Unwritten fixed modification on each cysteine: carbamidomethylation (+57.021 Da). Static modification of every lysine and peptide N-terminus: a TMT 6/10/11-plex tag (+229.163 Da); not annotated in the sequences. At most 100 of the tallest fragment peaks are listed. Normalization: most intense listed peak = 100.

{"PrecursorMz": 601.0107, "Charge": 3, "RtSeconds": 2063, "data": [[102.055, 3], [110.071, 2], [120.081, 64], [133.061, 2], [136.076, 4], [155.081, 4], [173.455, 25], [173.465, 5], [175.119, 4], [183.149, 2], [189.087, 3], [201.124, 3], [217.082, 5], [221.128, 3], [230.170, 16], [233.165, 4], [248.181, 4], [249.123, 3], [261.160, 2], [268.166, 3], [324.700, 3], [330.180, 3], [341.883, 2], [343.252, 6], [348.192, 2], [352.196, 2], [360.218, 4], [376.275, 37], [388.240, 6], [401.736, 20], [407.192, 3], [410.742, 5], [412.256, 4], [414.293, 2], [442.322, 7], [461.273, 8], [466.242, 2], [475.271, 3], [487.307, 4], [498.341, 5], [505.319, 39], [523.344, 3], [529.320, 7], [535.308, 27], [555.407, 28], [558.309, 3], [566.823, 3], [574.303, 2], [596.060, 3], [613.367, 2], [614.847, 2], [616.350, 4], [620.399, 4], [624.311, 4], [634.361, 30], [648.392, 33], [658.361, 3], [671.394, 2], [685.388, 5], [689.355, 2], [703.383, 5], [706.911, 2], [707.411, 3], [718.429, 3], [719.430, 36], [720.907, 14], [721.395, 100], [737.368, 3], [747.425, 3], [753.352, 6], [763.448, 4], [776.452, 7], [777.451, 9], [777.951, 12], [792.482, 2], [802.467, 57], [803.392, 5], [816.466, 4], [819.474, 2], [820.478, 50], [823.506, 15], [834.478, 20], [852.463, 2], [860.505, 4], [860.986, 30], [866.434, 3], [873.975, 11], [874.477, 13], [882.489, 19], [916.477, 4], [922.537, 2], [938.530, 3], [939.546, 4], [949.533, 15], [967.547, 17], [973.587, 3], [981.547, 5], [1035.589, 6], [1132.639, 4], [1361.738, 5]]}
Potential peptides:
1. SAFLATFLSEEK: very strong
Precursor error: +1.5 ppm
Share of listed intensity explained: 61%
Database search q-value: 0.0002
Protein: Heat shock transcription factor, Y-linked (HSFY1, Q96LI6)
Identified fragments: 376.275 [y_1+], 505.319 [y_2+], 634.361 [y_3+], 721.395 [y_4+], 834.478 [y_5+], 981.547 [y_6+], 388.240 [b_2+], 535.308 [b_3+], 648.392 [b_4+], 719.430 [b_5+], 820.478 [b_6+], 967.547 [b_7+], 487.307 [y_2-H2O+], 616.350 [y_3-H2O+], 703.383 [y_4-H2O+], 352.196 [y_4-H2O++], 816.466 [y_5-H2O+], 802.467 [b_6-H2O+], 949.533 [b_7-H2O+], 620.399 [a_4+], 792.482 [a_6+], 939.546 [a_7+], 189.087 [int. SE-CO], 201.124 [int. LS], 217.082 [int. SE], 221.128 [int. TF-CO], 233.165 [int. FL-CO], 249.123 [int. TF], 261.160 [int. FL], 330.180 [int. FLS-H2O], 348.192 [int. FLS], 102.055 [E immonium], 120.081 [F immonium], 230.170 [whole tag]

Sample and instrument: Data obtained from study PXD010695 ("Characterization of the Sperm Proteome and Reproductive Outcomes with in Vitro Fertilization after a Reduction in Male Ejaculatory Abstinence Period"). The analysed material came from Homo sapiens. The protein sample was treated with trypsin for digestion. Which instrument and fragmentation? Orbitrap Fusion and HCD.